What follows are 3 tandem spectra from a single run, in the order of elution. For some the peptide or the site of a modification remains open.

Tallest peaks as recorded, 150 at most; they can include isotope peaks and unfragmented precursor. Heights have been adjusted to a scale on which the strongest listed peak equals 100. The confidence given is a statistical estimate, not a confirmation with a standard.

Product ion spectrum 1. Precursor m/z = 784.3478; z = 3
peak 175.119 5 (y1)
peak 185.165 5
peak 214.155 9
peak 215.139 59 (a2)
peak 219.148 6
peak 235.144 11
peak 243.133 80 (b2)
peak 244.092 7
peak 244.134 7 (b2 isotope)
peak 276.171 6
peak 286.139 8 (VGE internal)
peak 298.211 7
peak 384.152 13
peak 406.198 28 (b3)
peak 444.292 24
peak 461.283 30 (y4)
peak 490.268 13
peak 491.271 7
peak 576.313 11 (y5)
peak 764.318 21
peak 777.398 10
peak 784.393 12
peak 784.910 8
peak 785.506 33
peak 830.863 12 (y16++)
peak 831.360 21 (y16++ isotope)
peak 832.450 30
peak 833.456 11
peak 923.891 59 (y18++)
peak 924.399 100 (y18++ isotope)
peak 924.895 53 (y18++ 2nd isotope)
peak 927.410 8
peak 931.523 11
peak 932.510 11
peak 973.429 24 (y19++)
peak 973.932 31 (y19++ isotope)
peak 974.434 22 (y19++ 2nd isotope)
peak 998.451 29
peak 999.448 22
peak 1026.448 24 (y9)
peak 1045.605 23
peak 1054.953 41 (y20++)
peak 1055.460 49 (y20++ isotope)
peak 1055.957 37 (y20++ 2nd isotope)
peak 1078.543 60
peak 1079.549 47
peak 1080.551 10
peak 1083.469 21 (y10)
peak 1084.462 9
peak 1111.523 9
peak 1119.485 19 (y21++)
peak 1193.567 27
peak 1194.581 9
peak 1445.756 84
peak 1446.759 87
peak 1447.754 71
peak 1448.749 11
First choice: LEYVGEAAANLDGGYDDDKTGR + a sodium ion in place of a proton (+21.982 Da) (site open) - low, 40%

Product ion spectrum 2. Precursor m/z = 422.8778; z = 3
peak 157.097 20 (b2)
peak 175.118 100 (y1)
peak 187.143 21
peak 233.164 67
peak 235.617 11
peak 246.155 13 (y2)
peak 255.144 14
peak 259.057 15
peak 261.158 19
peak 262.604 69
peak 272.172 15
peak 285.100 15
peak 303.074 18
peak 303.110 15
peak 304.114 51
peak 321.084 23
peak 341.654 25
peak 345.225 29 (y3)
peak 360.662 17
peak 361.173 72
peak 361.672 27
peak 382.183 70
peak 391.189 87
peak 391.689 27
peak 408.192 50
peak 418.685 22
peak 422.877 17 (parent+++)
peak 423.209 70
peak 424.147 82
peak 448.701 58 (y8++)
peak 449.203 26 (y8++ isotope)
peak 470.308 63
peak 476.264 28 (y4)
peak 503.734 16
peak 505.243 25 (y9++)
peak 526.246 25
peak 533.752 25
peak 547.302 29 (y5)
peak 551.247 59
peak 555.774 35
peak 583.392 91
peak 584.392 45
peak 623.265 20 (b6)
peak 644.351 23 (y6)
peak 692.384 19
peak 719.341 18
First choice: GVTIDVPAMVAR plus a calcium ion in place of two protons (+37.947 Da), site not determined - high, 90%

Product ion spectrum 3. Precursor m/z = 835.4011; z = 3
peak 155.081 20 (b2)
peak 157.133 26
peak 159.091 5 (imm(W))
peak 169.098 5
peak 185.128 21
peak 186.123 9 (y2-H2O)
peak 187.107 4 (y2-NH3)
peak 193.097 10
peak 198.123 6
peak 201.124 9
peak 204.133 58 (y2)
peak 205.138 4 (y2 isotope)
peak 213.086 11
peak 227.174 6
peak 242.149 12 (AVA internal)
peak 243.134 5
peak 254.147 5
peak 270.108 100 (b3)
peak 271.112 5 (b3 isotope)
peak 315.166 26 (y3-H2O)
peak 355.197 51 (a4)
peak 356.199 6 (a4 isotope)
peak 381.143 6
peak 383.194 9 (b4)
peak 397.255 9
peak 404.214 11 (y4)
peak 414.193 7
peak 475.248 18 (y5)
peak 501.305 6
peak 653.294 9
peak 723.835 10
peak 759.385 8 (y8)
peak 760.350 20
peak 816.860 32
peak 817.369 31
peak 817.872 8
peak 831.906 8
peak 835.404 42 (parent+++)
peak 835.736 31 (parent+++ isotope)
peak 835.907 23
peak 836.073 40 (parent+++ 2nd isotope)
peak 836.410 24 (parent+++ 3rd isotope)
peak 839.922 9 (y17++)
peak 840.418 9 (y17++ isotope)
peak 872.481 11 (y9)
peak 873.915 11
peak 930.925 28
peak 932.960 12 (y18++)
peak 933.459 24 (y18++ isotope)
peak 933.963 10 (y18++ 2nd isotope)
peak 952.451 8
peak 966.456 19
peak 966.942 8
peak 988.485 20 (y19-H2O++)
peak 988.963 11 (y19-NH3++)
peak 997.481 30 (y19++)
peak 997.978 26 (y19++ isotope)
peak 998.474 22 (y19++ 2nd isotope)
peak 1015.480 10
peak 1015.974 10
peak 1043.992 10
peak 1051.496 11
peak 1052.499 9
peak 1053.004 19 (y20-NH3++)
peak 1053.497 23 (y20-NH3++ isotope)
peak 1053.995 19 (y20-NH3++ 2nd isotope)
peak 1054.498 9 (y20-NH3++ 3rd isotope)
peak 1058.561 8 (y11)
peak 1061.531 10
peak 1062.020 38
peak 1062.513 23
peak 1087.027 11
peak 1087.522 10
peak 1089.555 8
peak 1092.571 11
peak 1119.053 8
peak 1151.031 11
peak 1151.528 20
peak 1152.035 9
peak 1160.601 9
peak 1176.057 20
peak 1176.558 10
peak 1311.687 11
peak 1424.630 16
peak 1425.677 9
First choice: GPDIQEWGELGLLADLNAVAAEGK, carrying a calcium ion in place of two protons (+37.947 Da) at an undetermined site - high, 90%

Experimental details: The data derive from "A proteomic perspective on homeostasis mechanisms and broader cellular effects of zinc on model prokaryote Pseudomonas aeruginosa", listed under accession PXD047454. The sample material stems from Pseudomonas aeruginosa PAO1. Cell pellets lysed in HEPES/SDS, benzonase, DTT/iodoacetamide, magnetic bead (SP3-like) clean-up, trypsin digestion; C18 nanoLC 240-min gradient on Q Exactive, DDA top10 and DIA 24 m/z windows. Conditions of this sample: material: cells; medium: M9 minimal medium; time: 16 h (mid-log phase). The digest was prepared with trypsin. The data come from Q Exactive.